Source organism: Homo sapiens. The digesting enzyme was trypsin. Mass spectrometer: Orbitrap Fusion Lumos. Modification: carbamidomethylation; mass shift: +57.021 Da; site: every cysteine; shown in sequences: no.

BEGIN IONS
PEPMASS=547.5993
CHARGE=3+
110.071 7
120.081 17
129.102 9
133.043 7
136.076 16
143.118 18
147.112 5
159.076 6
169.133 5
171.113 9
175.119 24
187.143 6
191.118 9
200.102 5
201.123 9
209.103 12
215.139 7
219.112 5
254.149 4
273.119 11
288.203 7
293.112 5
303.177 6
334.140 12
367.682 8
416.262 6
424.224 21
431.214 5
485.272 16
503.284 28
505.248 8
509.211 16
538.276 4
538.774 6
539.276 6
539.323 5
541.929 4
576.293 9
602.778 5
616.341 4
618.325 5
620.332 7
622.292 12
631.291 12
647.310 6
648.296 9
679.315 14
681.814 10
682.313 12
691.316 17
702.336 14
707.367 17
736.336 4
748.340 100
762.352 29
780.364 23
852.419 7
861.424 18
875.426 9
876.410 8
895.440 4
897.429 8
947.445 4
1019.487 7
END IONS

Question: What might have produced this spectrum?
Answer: AHGQDLGTLGS[+27.9949]CLQR, 0.90

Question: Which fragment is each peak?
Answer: y(1) = 175.119; y(2) = 303.177; y(3) = 416.262; y(4) = 576.293; y(5) = 691.316; y(6) = 748.340; y(7) = 861.424; y(7)^2 = 431.214; y(9) = 1019.487; b(2) = 209.103; b(5) = 509.211; b(6) = 622.292; b(7) = 679.315; b(8) = 780.364; b(8)-H2O = 762.352; b(9)-H2O = 875.426; b(9)-NH3 = 876.410; precursor-NH3^3 = 541.929; internal LG-CO = 143.118; internal GT = 159.076; internal LG = 171.113; internal TL-CO = 187.143; internal TL = 215.139; H immonium = 110.071; C(cam) immonium = 133.043

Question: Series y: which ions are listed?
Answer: y1, y2, y3, y4, y5, y6, y7 and y9.

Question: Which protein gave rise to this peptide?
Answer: Collagen alpha-3(IV) chain (COL4A3, Q01955), residues 1482 to 1496.

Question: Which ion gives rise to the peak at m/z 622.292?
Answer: The ion at m/z 622.292 is b(6), corresponding to the first 6 residues (AHGQDL), charge 1+.

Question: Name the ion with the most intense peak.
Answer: m/z: 748.340 | Ion: y(6) | Description: the last 6 residues (GSCLQR), charge 1+